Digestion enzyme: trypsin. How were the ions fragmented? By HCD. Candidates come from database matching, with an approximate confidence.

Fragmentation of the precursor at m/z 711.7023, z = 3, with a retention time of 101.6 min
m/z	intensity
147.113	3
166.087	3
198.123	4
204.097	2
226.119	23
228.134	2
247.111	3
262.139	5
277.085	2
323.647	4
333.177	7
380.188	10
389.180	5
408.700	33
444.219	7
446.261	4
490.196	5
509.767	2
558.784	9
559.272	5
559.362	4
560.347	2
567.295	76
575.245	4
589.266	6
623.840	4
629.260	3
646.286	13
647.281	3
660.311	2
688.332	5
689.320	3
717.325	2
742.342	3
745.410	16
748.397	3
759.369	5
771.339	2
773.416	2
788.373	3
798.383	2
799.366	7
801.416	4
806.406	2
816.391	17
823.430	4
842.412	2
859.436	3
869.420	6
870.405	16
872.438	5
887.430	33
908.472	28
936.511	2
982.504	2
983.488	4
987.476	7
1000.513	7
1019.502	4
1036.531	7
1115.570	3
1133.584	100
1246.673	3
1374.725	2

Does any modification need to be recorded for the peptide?
Yes, report oxidation on M2.

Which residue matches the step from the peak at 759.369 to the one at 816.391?
A residue mass of 57.021, that of glycine (G), matches the observed gap of 57.022.

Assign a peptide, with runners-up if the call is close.
VM(+15.99)ENVGLGALPQYGELLADK
Est. probability: 0.99

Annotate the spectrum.
147.113 is y1, 198.123 is internal PQ-CO, 226.119 is internal PQ, 228.134 is internal GLG, 247.111 is b2, 262.139 is y2, 277.085 is internal M(+15.99)E, 333.177 is y3, 389.180 is internal PQY, 446.261 is y4, 490.196 is b4, 509.767 is y9-H2O^2, 558.784 is y10-NH3^2, 567.295 is y10^2, 575.245 is internal PQYGE, 589.266 is b5, 623.840 is y11^2, 629.260 is b6-NH3, 646.286 is b6, 688.332 is internal PQYGEL, 742.342 is b7-NH3, 745.410 is y7, 759.369 is b7, 798.383 is b8-H2O, 799.366 is b8-NH3, 816.391 is b8, 823.430 is b9-CH4SO, 859.436 is a9, 869.420 is b9-H2O, 870.405 is b9-NH3, 887.430 is b9, 908.472 is y8, 936.511 is b10-CH4SO, 982.504 is b10-H2O, 983.488 is b10-NH3, 1000.513 is b10, 1019.502 is y9-NH3, 1036.531 is y9, 1115.570 is y10-H2O, 1133.584 is y10, 1246.673 is y11, 1374.725 is y13

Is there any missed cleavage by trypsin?
Count: 0.

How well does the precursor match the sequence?
Computed m/z 711.7014, giving +1.3 ppm error.

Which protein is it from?
B-cell lymphoma/leukemia 11B (BCL11B, Q9C0K0), residues 598 to 617.